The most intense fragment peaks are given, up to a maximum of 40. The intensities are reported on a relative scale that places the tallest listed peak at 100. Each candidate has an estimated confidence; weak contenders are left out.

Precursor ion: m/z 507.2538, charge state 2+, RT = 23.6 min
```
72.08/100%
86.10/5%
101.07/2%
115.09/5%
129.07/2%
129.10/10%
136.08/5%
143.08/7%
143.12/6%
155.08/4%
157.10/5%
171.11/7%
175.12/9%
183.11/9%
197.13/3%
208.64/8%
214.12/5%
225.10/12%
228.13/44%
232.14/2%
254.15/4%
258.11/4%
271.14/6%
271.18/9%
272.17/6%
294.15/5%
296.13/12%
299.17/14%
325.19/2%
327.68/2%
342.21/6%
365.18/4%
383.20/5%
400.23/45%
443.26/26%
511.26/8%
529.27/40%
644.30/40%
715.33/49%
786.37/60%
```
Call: AGVAADEPAGR (confident)
Modified residues: none
Elemental formula: C41H68N14O16
Monoisotopic mass: 1012.4938 Da
Matched intensity: 79%
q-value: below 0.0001
Source protein: Magnesium chelatase subunit ChlI (RAM_25115, A0A9R0NZH4)
Position in protein: 424-434
Measured neutral mass: 1012.493 Da
Peak labels:
```
72.08/100% "imm(V)"
86.10/5% "n/a"
101.07/2% "a2"
115.09/5% "internal AA-CO"
129.07/2% "b2"
129.10/10% "internal GV-CO"
136.08/5% "n/a"
143.08/7% "internal AA"
143.12/6% "internal VA-CO"
155.08/4% "n/a"
157.10/5% "internal GV"
171.11/7% "internal VA"
175.12/9% "y1"
183.11/9% "n/a"
197.13/3% "n/a"
208.64/8% "n/a"
214.12/5% "n/a"
225.10/12% "n/a"
228.13/44% "b3"
232.14/2% "y2"
254.15/4% "n/a"
258.11/4% "internal AAD"
271.14/6% "n/a"
271.18/9% "a4"
272.17/6% "n/a"
294.15/5% "n/a"
296.13/12% "n/a"
299.17/14% "b4"
325.19/2% "n/a"
327.68/2% "n/a"
342.21/6% "n/a"
365.18/4% "n/a"
383.20/5% "y4-NH3"
400.23/45% "y4"
443.26/26% "n/a"
511.26/8% "y5-H2O"
529.27/40% "y5"
644.30/40% "y6"
715.33/49% "y7"
786.37/60% "y8"
```

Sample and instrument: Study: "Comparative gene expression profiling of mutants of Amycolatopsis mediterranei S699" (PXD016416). Organism of origin: Amycolatopsis mediterranei S699. Protease: trypsin. Data acquired on Q Exactive.